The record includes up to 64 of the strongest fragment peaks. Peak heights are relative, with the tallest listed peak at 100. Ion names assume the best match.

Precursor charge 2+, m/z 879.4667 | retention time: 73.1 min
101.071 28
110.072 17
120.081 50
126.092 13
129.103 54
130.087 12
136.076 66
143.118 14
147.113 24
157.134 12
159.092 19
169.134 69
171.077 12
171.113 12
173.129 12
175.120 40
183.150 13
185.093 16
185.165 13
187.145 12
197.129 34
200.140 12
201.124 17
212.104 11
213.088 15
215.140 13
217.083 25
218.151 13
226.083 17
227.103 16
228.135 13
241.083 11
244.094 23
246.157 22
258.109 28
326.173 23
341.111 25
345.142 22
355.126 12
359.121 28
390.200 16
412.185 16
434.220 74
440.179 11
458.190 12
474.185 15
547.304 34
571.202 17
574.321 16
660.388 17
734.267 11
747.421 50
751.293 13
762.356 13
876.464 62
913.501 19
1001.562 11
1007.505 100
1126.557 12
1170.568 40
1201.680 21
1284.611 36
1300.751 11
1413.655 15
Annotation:
| m/z | ion |
|---|---|
| 147.113 | y1 +K |
| 390.200 | y3 +DQ |
| 574.321 | y5 +AI |
| 1001.562 | y9 |
| 1201.680 | y11 +SL |
| 1300.751 | y12 +V |
| 244.094 | b2 +EN |
| 359.121 | b3 +D |
| 458.190 | b4 +V |
| 129.103 | y1-H2O |
| 130.087 | y1-NH3 |
| 226.083 | b2-H2O |
| 341.111 | b3-H2O |
| 440.179 | b4-H2O |
| 101.071 | imm. Q |
Best hit: ENDVVSLNSILAIDQK [90%]
Modified residues: none | Chemical formula: C75H128N20O28 | Precursor error: -1.0 ppm | Share of listed intensity explained: 20% | Bond coverage: 8 of 15 | Neutral mass: 1756.919 Da

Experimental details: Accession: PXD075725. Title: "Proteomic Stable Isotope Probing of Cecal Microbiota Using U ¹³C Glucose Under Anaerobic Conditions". Sample details: organism: mouse cecal microbiota; treatment: 100% U-13C glucose labelling; medium: deoxygenated M9 medium with 0.3 g/L sodium thioglycolate; setting: anaerobic incubation. Enzyme used for proteolysis: trypsin. Acquisition details: instrument Orbitrap Fusion Lumos, fragmentation HCD.